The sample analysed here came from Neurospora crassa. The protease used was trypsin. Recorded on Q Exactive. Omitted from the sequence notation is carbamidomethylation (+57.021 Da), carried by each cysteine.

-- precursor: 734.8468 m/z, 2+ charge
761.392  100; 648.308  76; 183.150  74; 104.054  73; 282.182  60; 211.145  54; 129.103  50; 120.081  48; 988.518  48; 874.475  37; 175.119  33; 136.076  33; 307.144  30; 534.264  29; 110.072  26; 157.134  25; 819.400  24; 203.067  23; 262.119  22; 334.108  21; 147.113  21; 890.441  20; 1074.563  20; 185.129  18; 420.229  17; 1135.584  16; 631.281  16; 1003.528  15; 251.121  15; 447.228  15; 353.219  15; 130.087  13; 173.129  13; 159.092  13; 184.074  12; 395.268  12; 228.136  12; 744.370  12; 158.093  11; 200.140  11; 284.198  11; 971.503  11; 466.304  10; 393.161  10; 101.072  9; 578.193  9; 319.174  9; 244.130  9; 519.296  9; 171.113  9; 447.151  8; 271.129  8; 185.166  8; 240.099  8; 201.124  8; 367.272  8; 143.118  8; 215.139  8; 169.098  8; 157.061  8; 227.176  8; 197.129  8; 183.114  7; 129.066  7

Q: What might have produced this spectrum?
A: SDMFNLLNSGAGSR
Estimated probability: 99%

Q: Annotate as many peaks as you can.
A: 101.072 int GA-CO | 104.054 immonium M | 120.081 immonium F | 129.066 int GA | 158.093 y1-NH3 | 175.119 y1 | 200.140 int NL-CO | 203.067 b2 | 227.176 int LL | 228.136 int NL | 262.119 int FN | 319.174 y3 | 334.108 b3 | 393.161 int MFN | 447.228 y5 | 534.264 y6 | 578.193 b5-NH3 | 631.281 y7-NH3 | 648.308 y7 | 744.370 y8-NH3 | 761.392 y8 | 874.475 y9 | 988.518 y10 | 1135.584 y11

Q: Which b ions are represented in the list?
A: b2 and b3.

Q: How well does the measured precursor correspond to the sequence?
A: theoretical_mz=734.8461; error=+1.0 ppm.

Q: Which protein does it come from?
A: Small ribosomal subunit protein bS18m (rsm18, Q1K8E0), residues 70 to 83.